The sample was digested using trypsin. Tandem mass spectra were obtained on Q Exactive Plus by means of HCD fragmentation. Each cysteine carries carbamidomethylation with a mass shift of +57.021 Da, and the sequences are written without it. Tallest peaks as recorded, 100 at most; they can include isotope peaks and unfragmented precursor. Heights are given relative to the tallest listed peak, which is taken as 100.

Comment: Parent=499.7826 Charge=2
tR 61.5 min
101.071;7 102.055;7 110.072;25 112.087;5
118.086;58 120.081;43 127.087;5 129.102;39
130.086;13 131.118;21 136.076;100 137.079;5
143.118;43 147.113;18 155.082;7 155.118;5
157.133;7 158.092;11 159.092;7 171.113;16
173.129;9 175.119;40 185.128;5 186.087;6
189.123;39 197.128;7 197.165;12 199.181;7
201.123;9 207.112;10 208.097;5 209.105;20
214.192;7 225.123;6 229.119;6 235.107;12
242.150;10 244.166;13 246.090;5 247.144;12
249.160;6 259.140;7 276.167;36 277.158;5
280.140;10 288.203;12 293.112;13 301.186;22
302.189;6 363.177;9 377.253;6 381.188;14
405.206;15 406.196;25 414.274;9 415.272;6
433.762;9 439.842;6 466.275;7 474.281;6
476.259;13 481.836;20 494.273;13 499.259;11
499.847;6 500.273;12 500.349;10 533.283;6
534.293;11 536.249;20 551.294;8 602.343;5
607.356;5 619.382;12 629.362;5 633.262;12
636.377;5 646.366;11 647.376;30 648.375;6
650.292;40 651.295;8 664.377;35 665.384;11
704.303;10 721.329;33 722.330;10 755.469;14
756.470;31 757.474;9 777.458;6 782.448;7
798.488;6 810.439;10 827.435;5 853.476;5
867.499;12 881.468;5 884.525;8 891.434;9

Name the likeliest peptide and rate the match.
KIYELYAV
Confidence in the match: 98%

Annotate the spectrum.
immonium Y at 136.076, y1 at 118.086, y2 at 189.123, b5 at 647.376, int(IYE) at 406.196, y2-H2O at 171.113, a5 at 619.382, b4 at 534.293, b6 at 810.439, a2 at 214.192, a6 at 782.448, immonium E at 102.055, b4-NH3^2+ at 259.140, b5 M+1 at 648.375, a3 at 377.253, b5-H2O at 629.362, immonium Y M+1 at 137.079, b7 at 881.468, a7 at 853.476

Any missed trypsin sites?
missed=1; after K1.

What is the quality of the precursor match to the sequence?
Theoretical m/z = 499.7815, thus error = +2.2 ppm.

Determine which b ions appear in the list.
b4, b5, b6 and b7.